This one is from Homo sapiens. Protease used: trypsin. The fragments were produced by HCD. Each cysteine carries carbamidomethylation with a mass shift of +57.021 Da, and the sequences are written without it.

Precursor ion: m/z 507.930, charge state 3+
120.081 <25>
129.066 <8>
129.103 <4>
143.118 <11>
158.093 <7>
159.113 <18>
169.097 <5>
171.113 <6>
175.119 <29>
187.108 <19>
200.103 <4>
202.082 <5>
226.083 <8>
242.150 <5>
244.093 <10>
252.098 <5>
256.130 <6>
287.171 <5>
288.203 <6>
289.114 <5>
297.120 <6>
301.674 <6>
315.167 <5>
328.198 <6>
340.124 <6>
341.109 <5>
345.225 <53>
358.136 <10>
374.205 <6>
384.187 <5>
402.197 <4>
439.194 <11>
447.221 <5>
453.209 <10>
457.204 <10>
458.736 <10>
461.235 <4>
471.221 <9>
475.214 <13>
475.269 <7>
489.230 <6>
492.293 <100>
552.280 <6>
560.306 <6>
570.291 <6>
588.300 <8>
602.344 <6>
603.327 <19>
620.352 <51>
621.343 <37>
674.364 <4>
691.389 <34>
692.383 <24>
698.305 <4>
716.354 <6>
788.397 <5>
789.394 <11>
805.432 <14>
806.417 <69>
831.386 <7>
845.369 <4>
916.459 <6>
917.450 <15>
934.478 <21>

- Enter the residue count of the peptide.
  15 amino acid residues.

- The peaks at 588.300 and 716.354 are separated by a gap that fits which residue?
  Difference 128.054, in line with glutamine (Q) (residue mass 128.059).

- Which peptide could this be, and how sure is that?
  VSSSGGLQN[Deamidated]AQFGIR 0.90; or VSSSGGLQ[Deamidated]NAQFGIR 0.05

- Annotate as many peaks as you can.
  {"y1": 175.119, "y2": 288.203, "y3": 345.225, "y4": 492.293, "y5": 620.352, "y6": 691.389, "y7": 806.417, "y8": 934.478, "b2": 187.108, "b6": 475.214, "b7": 588.300, "b8": 716.354, "b9": 831.386, "y1-NH3": 158.093, "y3-NH3": 328.198, "y4-NH3": 475.269, "y5-NH3": 603.327, "y6-NH3": 674.364, "y7-NH3": 789.394, "y8-NH3": 917.450, "b2-H2O": 169.097, "b3-H2O": 256.130, "b6-H2O": 457.204, "b7-H2O": 570.291, "a2": 159.113, "a6": 447.221, "a7": 560.306, "int. GL-CO": 143.118, "int. GL": 171.113, "int. AQ": 200.103, "int. SGG": 202.082, "int. LQ": 242.150, "int. QN[Deamidated]": 244.093, "int. SSGG": 289.114, "int. SGGL": 315.167, "immonium F": 120.081}

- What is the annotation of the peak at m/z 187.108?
  Peak m/z 187.108 -> b2: the first 2 residues (VS), charge 1+.

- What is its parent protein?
  N-acetylglucosamine-1-phosphodiester alpha-N-acetylglucosaminidase (NAGPA, Q9UK23), residues 159 to 173.